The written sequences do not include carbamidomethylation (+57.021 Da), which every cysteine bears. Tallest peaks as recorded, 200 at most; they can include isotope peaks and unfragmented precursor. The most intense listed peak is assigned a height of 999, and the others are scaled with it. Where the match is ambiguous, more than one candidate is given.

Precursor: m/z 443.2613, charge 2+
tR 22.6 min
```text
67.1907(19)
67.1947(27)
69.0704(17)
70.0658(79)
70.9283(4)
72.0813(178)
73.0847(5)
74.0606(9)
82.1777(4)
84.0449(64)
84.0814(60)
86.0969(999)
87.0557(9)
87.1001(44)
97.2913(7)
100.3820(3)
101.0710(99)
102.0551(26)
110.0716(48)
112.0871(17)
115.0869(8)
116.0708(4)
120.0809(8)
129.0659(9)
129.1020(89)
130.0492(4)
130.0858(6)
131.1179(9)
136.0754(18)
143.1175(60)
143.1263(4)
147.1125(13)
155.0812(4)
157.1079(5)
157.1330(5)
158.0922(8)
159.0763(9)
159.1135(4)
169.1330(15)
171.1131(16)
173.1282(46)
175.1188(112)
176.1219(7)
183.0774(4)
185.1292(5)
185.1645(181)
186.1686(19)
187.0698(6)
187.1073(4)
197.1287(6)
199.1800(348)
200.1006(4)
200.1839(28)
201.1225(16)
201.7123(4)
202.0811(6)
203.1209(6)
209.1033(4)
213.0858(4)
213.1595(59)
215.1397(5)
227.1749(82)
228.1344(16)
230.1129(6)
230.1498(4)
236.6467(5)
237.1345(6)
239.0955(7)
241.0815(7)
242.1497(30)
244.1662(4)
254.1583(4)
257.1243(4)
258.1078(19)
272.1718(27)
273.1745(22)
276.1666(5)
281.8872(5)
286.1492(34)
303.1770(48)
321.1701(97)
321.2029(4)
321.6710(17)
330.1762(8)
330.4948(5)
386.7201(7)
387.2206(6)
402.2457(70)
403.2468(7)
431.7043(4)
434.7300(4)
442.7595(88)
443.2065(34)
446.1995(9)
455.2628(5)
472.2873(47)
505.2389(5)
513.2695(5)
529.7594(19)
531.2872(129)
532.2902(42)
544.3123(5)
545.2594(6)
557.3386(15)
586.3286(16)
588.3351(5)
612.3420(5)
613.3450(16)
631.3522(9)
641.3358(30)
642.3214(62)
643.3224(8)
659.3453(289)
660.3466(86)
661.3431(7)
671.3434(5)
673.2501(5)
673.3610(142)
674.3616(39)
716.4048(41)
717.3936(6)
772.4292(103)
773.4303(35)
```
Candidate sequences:
  ILQEVQR | 98%
Modified residues: none | Chemical formula: C38H68N12O12 | Calculated monoisotopic mass: 884.5080 Da | Error: +0.1 ppm | Backbone bonds with an ion: 6 of 6 | Neutral mass: 884.508 Da
Assignments:
175.1188 → y1
303.1770 → y2
402.2457 → y3
531.2872 → y4
659.3453 → y5
330.1762 → y5^2+
772.4292 → y6
386.7201 → y6^2+
227.1749 → b2
157.1079 → y1-H2O
158.0922 → y1-NH3
286.1492 → y2-NH3
641.3358 → y5-H2O
642.3214 → y5-NH3
321.1701 → y5-H2O^2+
199.1800 → a2
228.1344 → internal VQ
230.1129 → internal QE-CO
242.1497 → internal LQ
258.1078 → internal QE
72.0813 → immonium V
84.0449 → immonium E-H2O
86.0969 → immonium L/I
101.0710 → immonium Q
102.0551 → immonium E
112.0871 → immonium R-NH3
73.0847 → immonium V iso1
87.1001 → immonium L/I iso1
176.1219 → y1 iso1
200.1839 → a2 iso1
321.6710 → y5-H2O^2+ iso1
387.2206 → y6^2+ iso1
403.2468 → y3 iso1
532.2902 → y4 iso1
643.3224 → y5-NH3 iso1
660.3466 → y5 iso1
773.4303 → y6 iso1

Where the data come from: Taxonomy: Toxoplasma gondii GT1. Toxoplasma gondii tachyzoites with the rhoptry kinase RON13 knocked down were compared with parental parasites. RON4 was immunoprecipitated and analysed by mass spectrometry to study the RON complex. The study aims to show how RON13 affects phosphorylation and invasion. Digestion: trypsin. Instrument: Q Exactive Plus.